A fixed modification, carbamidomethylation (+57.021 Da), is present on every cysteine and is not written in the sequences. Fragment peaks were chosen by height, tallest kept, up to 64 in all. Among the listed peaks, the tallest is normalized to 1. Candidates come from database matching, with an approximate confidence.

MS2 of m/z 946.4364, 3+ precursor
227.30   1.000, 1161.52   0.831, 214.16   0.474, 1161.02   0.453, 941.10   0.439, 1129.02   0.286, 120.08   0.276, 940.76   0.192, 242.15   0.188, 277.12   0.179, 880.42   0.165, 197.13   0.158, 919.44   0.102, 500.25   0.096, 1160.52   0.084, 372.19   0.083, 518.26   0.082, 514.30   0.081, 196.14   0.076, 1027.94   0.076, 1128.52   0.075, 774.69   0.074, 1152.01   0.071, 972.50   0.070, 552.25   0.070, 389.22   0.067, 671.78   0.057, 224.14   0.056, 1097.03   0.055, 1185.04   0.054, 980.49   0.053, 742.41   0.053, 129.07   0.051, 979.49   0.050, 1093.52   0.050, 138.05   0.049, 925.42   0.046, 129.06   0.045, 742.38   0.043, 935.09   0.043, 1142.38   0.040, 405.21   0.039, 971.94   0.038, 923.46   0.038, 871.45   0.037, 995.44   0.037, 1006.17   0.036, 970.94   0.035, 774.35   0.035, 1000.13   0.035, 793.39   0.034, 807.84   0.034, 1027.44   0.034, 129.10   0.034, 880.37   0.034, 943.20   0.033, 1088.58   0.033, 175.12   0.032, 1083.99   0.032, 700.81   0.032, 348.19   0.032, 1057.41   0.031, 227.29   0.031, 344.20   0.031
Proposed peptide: QIFEPGLGM(ox)EHCDTLNVSLQM(ox)GSNK
How sure: highly likely, 90%
Mods: oxidation on M9 and oxidation on M21 | Molecular formula: C118H189N33O42S3 | Mass error: +1.5 ppm | Explained intensity: 37% | Species: Homo sapiens | Order not shown by the fragments: Q1-I2, P5-L15, L19-Q20, S23-K25
What each peak is: 120.08 imm F, 129.10 y1-H2O, 214.16 a2, 224.14 b2-H2O, 242.15 b2, 348.19 y3, 372.19 b3-NH3, 389.22 b3, 405.21 y4, 500.25 b4-H2O, 518.26 b4, 552.25 y5, 793.39 y7, 880.42 y8, 940.76 parent-NH3+++, 941.10 parent-NH3+++ isotope, 979.49 y9, 980.49 y9 isotope, 1093.52 y10, 1128.52 y21-CH4SO++, 1152.01 y21-NH3++, 1160.52 y21++

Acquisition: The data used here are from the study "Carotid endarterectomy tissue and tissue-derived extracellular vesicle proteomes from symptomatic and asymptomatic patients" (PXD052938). Taxon: Homo sapiens. The sample was digested using trypsin. For these measurements the instrument was Orbitrap Exploris 480 and fragmentation was done by HCD.